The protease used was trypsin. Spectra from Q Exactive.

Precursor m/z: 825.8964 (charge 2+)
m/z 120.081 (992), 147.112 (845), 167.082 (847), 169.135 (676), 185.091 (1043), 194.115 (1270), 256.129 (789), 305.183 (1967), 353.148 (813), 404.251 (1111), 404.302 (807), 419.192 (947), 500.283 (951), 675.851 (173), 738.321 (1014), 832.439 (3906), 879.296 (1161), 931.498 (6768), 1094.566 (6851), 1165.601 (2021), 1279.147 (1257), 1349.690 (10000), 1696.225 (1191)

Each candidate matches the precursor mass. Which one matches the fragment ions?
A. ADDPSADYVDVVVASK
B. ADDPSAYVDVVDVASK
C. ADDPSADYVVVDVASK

Answer B: ADDPSAYVDVVDVASK.

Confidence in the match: 99%
Annotation:
y1 147.112
int PS-18 167.082
int PS 185.091
int PSA 256.129
y3 305.183
y4 404.251
int PSAY 419.192
y8 832.439
y9 931.498
y10 1094.566
y11 1165.601
y13 1349.690